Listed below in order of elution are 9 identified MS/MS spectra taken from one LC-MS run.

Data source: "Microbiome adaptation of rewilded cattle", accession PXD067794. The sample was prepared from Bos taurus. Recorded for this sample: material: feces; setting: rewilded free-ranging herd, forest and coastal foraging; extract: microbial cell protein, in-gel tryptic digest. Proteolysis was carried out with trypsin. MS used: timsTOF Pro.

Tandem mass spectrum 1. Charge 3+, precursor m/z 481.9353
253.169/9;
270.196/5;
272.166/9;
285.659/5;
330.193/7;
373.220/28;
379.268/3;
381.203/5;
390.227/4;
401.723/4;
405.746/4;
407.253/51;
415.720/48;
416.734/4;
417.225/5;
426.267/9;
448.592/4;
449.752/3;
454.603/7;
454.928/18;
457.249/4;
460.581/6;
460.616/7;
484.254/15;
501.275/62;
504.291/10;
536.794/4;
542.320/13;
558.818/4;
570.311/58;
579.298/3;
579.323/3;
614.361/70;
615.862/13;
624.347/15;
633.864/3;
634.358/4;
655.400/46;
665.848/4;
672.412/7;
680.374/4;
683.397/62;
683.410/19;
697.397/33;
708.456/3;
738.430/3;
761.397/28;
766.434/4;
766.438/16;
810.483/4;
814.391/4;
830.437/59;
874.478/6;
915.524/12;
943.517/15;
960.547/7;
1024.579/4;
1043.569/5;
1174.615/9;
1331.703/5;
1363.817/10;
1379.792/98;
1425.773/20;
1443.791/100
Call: IRHYLM[+15.9949]LQTPR
Confidence: high, 99%
Formula: C64H106N20O16S; Theoretical neutral mass: 1442.7816 Da; Error: +1.7 ppm; Order not shown by the fragments: T9-R11
Assignments:
253.169 → b2-NH3+
270.196 → b2+
285.659 → b4++
373.220 → y3+
381.203 → y6++
390.227 → b3-NH3+
407.253 → b3+
415.720 → b6++
484.254 → y4-NH3+
501.275 → y4+
542.320 → a4+
570.311 → b4+
579.298 → y9-NH3++
614.361 → y5+
655.400 → a5+
665.848 → y10++
683.397 → b5+
697.397 → y6-CH4SO+
761.397 → y6+
766.434 → b6-CH4SO+
810.483 → y7-CH4SO+
830.437 → b6+
874.478 → y7+
915.524 → a7+
943.517 → b7+
1174.615 → y9+
1443.791 → precursor+

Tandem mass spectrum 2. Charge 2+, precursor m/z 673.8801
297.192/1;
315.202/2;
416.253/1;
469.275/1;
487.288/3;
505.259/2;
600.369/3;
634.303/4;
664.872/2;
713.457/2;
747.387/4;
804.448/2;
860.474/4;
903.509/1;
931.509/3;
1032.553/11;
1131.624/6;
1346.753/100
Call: SKVTALIESVDGK
Confidence: high, 99%
Formula: C58H103N15O21; Theoretical neutral mass: 1345.7453 Da; Error: +0.3 ppm; Order not shown by the fragments: S1-K2, S9-K13
Assignments:
297.192 → b3-H2O+
315.202 → b3+
416.253 → b4+
469.275 → b5-H2O+
487.288 → b5+
505.259 → y5+
600.369 → b6+
634.303 → y6+
664.872 → precursor-H2O++
713.457 → b7+
747.387 → y7+
860.474 → y8+
931.509 → y9+
1032.553 → y10+
1131.624 → y11+
1346.753 → precursor+

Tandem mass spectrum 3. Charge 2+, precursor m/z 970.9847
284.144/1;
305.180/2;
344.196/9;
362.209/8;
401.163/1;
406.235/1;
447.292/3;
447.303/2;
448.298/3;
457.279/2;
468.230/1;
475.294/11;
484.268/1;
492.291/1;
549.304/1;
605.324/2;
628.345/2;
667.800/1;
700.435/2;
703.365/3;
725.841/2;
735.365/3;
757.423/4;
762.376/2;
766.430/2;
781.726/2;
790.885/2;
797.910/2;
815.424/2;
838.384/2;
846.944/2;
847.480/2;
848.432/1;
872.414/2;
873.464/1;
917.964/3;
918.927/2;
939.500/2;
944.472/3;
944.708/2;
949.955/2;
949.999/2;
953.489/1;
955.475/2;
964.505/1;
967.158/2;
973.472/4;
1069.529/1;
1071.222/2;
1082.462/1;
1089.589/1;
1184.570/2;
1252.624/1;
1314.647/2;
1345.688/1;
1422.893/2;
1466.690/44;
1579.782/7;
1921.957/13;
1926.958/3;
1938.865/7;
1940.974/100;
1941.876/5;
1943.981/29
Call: FTLLPGQDAFVM[+15.9949]AQTGTK
Confidence: fairly high, 90%
Formula: C87H137N21O27S; Theoretical neutral mass: 1939.9713 Da; Error: -8.5 ppm; Order not shown by the fragments: F1-T2, P5-Q7, A9-M12, A13-Q14, G16-K18
Assignments:
305.180 → y3+
344.196 → b3-H2O+
362.209 → b3+
406.235 → y4+
457.279 → b4-H2O+
475.294 → b4+
605.324 → y6+
757.423 → b7+
846.944 → y16++
1069.529 → y10+
1184.570 → y11+
1466.690 → y14+
1579.782 → y15+
1940.974 → precursor+

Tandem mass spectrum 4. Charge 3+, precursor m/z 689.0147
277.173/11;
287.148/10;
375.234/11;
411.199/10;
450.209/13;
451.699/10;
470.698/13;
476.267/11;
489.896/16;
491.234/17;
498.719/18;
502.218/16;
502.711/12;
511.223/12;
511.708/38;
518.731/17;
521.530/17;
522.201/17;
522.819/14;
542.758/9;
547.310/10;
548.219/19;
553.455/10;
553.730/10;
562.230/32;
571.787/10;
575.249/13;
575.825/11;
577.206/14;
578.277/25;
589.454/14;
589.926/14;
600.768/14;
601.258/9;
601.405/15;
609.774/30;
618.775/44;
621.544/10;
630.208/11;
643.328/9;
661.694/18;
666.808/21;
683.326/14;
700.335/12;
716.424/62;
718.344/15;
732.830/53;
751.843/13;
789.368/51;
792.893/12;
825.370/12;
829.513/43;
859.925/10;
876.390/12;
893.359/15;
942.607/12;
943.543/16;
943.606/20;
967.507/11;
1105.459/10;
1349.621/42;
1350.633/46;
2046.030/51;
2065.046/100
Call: SM[+15.9949]KGAGTDEETLIDIIVTR
Confidence: fairly high, 90%
Formula: C86H149N23O33S; Theoretical neutral mass: 2064.0409 Da; Error: -9.0 ppm; Order not shown by the fragments: S1-A5, G6-E9, V17-R19
Assignments:
375.234 → y3+
491.234 → b5+
502.711 → b10-H2O++
511.708 → b10++
562.230 → b11++
601.405 → y5+
609.774 → b12-H2O++
618.775 → b12++
666.808 → b13-NH3++
716.424 → y6+
732.830 → b14++
789.368 → b15++
829.513 → y7+
893.359 → b9+
942.607 → y8+
1105.459 → b11-H2O+
1349.621 → b13+
1350.633 → b13+ M+1
2065.046 → precursor+

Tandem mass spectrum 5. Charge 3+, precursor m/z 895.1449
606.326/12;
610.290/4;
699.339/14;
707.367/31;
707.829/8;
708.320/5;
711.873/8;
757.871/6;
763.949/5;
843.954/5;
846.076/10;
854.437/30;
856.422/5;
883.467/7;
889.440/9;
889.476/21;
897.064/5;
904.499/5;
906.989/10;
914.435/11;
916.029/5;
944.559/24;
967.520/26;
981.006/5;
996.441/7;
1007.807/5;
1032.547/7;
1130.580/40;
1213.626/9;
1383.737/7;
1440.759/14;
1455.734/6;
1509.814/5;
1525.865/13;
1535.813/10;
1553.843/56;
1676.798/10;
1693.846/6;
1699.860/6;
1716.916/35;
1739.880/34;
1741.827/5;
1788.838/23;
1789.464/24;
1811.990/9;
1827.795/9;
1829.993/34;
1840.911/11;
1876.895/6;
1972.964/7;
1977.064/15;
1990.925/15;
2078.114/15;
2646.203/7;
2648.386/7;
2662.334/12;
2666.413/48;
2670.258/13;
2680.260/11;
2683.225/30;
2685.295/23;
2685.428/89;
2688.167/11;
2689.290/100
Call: VTLRPYLTPNNNGLYIFTGSSTVR
Confidence: fairly high, 90%
Formula: C121H191N33O36; Theoretical neutral mass: 2682.4129 Da; Error: -0.0 ppm; Order not shown by the fragments: V1-L7, P9-N12, G19-R24
Assignments:
606.326 → y6+
610.290 → int. PNNNGL
707.367 → y7+
711.873 → b13-H2O++
854.437 → y8+
889.476 → precursor-NH3+++
906.989 → b16-NH3++
944.559 → b8+
967.520 → y9+
1130.580 → y10+
1383.737 → b12+
1440.759 → b13+
1535.813 → b14-H2O+
1553.843 → b14+
1699.860 → b15-NH3+
1716.916 → b15+
1739.880 → y16+
1811.990 → b16-H2O+
1829.993 → b16+
1840.911 → y17+
1977.064 → b17+
2078.114 → b18+

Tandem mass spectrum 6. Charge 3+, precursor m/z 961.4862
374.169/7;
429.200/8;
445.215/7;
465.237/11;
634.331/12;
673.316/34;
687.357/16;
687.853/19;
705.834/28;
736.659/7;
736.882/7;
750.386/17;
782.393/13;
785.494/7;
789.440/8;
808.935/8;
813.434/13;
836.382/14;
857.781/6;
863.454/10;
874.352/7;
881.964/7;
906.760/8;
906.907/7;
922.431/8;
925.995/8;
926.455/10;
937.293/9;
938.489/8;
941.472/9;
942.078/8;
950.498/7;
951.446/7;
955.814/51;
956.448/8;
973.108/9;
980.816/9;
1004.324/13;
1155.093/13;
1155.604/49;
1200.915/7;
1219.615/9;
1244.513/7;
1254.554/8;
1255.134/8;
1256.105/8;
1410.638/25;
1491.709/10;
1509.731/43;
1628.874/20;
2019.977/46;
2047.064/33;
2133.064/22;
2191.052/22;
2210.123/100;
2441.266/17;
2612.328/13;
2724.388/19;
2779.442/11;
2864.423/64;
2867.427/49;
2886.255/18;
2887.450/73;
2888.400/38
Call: ASNTAEVYFDGVRVPAENVLGEVGGGFK
Confidence: fairly high, 90%
Formula: C128H196N34O42; Theoretical neutral mass: 2881.4246 Da; Error: +4.2 ppm; Order not shown by the fragments: A1-S2, N3-T4, D10-V12, P15-V19, G21-V23, G24-K28
Assignments:
374.169 → b4+
465.237 → y5+
673.316 → b7+
687.357 → y14++
687.853 → y14++ M+1
705.834 → b13++
736.882 → y15++
750.386 → y8+
836.382 → b8+
863.454 → y9+
950.498 → y19++
955.814 → precursor-NH3+++
1155.093 → y22++
1219.615 → y23++
1254.554 → b12+
1255.134 → y24++
1410.638 → b13+
1491.709 → b14-H2O+
1509.731 → b14+
1628.874 → y16+
2019.977 → b19+
2047.064 → y20+
2133.064 → b20+
2210.123 → y21+
2724.388 → y26+

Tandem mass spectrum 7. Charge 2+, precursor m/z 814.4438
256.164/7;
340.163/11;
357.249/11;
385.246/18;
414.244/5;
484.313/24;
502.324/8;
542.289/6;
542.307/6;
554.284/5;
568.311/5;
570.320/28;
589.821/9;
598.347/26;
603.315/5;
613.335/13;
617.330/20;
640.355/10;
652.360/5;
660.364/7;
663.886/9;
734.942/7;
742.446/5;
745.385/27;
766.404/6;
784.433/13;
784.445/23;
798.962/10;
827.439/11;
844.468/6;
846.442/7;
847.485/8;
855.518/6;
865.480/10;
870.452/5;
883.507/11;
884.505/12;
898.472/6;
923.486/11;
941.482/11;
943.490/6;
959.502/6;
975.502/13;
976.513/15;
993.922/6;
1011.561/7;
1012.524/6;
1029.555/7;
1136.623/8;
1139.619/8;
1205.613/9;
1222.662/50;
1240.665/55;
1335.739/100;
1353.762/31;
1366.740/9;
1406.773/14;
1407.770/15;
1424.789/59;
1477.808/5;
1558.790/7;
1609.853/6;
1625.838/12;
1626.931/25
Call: VTALVNWVQQTLAAN
Confidence: high, 99%
Formula: C73H118N20O22; Theoretical neutral mass: 1626.8730 Da; Error: +0.1 ppm; Order not shown by the fragments: V1-L4, A14-N15
Assignments:
256.164 → int. LAA
357.249 → a4+
385.246 → b4+
484.313 → b5+
598.347 → b6+
617.330 → y6+
745.385 → y7+
784.433 → b7+
827.439 → y8-NH3+
844.468 → y8+
865.480 → b8-H2O+
883.507 → b8+
884.505 → b8+ M+1
1011.561 → b9+
1012.524 → y9-H2O+
1139.619 → b10+
1222.662 → b11-H2O+
1240.665 → b11+
1335.739 → b12-H2O+
1353.762 → b12+
1406.773 → b13-H2O+
1407.770 → b13-NH3+
1424.789 → b13+
1477.808 → b14-H2O+

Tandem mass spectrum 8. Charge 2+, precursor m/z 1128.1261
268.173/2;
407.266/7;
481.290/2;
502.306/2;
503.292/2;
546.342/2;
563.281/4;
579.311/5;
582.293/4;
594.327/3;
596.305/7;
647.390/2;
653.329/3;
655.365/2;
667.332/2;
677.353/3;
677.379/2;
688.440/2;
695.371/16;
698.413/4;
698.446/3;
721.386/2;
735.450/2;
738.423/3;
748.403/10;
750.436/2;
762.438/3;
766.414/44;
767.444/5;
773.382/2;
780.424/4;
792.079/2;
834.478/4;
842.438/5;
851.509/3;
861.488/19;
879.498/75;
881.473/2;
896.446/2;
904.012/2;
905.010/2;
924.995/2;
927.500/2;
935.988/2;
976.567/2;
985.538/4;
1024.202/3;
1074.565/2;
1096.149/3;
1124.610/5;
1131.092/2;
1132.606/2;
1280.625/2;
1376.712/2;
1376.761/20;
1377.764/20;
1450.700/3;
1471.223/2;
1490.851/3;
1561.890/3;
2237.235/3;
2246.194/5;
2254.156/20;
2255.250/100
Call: ALTYFVALPGVGVSM[+15.9949]LNVFLK
Confidence: fairly high, 90%
Formula: C108H171N23O27S; Theoretical neutral mass: 2254.2435 Da; Error: -2.6 ppm; Order not shown by the fragments: A1-T3, P9-V18, F19-K21
Assignments:
407.266 → y3+
596.305 → b5+
695.371 → b6+
738.423 → a7+
748.403 → b7-H2O+
766.414 → b7+
851.509 → a8+
861.488 → b8-H2O+
879.498 → b8+
904.012 → y17++
985.538 → y18++
1376.761 → y13+
1377.764 → y13+ M+1
2255.250 → precursor+

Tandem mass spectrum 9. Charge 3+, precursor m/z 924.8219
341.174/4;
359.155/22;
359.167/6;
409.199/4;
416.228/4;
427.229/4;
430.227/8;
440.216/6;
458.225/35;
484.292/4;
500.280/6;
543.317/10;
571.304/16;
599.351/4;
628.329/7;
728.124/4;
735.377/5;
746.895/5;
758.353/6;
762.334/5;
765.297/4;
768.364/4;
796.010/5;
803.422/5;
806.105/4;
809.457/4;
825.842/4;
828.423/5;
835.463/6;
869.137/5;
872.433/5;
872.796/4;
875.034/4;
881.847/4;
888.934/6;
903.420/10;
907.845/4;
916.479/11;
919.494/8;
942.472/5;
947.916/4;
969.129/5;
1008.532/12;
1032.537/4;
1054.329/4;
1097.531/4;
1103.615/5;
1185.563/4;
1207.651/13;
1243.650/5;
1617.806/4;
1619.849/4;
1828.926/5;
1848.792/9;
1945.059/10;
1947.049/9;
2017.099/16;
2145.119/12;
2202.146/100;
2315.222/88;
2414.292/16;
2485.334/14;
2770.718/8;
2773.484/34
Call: SAEAVLGEALTDFSLRLYQDFSVLK
Confidence: fairly high, 90%
Formula: C126H198N30O40; Theoretical neutral mass: 2771.4382 Da; Error: +2.1 ppm; Order not shown by the fragments: S1-E3, T11-K25
Assignments:
359.155 → b4+
430.227 → a5+
440.216 → b5-H2O+
458.225 → b5+
543.317 → a6+
571.304 → b6+
628.329 → b7+
916.479 → y15++
1008.532 → y17++
1207.651 → y21++
1945.059 → y16+
2145.119 → y18+
2202.146 → y19+
2315.222 → y20+
2414.292 → y21+
2485.334 → y22+